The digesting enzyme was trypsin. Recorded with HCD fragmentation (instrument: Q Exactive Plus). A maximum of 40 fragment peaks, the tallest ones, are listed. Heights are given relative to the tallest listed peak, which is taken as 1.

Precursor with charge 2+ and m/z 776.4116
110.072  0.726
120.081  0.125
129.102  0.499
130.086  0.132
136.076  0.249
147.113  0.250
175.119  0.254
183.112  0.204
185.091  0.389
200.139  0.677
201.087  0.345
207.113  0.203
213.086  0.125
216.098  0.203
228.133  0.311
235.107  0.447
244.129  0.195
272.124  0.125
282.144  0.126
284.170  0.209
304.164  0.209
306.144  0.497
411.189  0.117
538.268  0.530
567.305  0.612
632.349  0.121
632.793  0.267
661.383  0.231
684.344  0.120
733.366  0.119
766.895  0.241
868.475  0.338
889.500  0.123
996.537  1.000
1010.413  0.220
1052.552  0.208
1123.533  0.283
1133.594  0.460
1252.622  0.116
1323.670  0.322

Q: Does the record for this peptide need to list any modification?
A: Yes, the peptide has carbamidomethylation on C13.

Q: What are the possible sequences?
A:
  SFALHGAHVILAC[+57.0215]R (0.99)

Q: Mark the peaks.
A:
110.072  Imm-H
120.081  Imm-F
175.119  y1
207.113  a2
235.107  b2
306.144  b3
567.305  y10^2
632.349  y5
684.344  b7
868.475  y7
996.537  y9
1133.594  y10

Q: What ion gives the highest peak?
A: Ion: y9. m/z: 996.537. Corresponds to the last 9 residues (GAHVILACR), charge 1+.

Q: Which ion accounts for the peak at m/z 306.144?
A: m/z 306.144 corresponds to b3, i.e. the first 3 residues (SFA), charge 1+.